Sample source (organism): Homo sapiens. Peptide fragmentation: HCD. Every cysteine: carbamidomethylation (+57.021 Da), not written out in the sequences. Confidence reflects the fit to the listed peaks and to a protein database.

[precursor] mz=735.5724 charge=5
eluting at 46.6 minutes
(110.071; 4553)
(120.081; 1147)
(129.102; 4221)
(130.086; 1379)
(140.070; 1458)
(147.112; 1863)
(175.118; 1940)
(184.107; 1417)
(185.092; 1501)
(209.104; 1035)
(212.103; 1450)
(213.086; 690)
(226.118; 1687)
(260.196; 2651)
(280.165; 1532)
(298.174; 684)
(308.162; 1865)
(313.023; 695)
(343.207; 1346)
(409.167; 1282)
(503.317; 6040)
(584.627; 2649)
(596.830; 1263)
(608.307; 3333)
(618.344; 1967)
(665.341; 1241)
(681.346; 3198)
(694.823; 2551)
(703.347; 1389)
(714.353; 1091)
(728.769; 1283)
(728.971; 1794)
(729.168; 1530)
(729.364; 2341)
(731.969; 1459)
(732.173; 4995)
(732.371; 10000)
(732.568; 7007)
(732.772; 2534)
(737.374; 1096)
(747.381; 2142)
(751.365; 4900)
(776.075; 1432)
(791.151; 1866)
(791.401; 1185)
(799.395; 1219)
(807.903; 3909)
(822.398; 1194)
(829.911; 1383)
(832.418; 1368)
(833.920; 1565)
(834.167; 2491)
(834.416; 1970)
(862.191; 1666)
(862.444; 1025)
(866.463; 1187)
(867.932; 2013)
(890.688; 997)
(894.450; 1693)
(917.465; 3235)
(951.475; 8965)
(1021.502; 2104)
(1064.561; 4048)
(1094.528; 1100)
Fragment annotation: 147.112 is y1 +K | 260.196 is y2 +L | 503.317 is y5 +GSV | 618.344 is y6 +D | 747.381 is y7 +E | 894.450 is y8 +F | 951.475 is y9 +G | 1064.561 is y10 +L | 596.830 is y11^2 +K | 832.418 is y15^2 | 867.932 is y16^2 +A | 917.465 is y17^2 +V | 681.346 is y19^3 +HA | 129.102 is y1-H2O | 130.086 is y1-NH3 | 694.823 is b13-H2O^2 | 751.365 is b14-H2O^2 | 807.903 is b15-H2O^2 | 731.969 is precursor-H2O^5 | 732.173 is precursor-NH3^5 | 209.104 is internal HA | 110.071 is imm H | 120.081 is imm F | 732.371 is precursor-NH3^5 isotope | 732.568 is precursor-NH3^5 2nd isotope | 732.772 is precursor-NH3^5 3rd isotope
Likeliest peptide: [Acetyl]-M[Oxidation]KQTIGNSCGTIGLIHAVANNQDKLGFEDGSVLK (confidence 0.90)
Chemical formula: C156H257N45O53S2; Calculated mass: 3672.8240 Da; Precursor error: +0.4 ppm; Intensity explained: 61%; Bonds covered: 13 of 33; Order not fixed by the main ion series: M1-I15, H16-A17, N20-D23, G30-V32